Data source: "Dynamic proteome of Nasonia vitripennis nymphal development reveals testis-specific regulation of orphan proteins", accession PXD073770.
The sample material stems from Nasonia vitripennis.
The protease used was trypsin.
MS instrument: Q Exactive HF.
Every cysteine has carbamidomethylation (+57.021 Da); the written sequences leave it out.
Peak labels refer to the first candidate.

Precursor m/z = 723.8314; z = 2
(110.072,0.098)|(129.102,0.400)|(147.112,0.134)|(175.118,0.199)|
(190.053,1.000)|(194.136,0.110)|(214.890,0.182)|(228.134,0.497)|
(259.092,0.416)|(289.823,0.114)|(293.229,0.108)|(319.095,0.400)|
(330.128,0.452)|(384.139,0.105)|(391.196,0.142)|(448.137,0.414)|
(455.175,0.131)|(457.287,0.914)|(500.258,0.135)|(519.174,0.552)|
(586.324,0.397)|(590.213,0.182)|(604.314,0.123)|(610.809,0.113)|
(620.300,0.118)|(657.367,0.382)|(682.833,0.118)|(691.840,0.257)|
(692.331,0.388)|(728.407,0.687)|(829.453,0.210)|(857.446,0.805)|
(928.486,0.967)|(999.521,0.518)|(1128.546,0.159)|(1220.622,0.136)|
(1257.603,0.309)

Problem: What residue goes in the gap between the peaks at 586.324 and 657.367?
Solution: Delta = 71.043; match: alanine (A) (residue mass 71.037).

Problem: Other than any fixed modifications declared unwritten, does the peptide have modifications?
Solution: Yes, the peptide is modified: acetylation on the N-terminus and oxidation on M1.

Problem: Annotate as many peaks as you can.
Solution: 175.118 is y1, 190.053 is b1, 259.092 is int. EE, 319.095 is b2, 330.128 is int. EEA, 384.139 is b3-64, 448.137 is b3, 455.175 is b4-64, 457.287 is y4, 500.258 is y10^2, 519.174 is b4, 586.324 is y5, 590.213 is b5, 620.300 is y12-18^2, 657.367 is y6, 728.407 is y7, 857.446 is y8, 928.486 is y9, 999.521 is y10, 1257.603 is y12

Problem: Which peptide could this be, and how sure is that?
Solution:
- (ac)-M(ox)EEAAEAAEPGKR (prob. 99%)

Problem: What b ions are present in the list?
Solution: b1, b2, b3, b4 and b5.

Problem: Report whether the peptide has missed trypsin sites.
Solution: It contains 1, located after K12.

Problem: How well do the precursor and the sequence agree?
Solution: The calculated m/z is 723.8301, so the error is +1.8 ppm.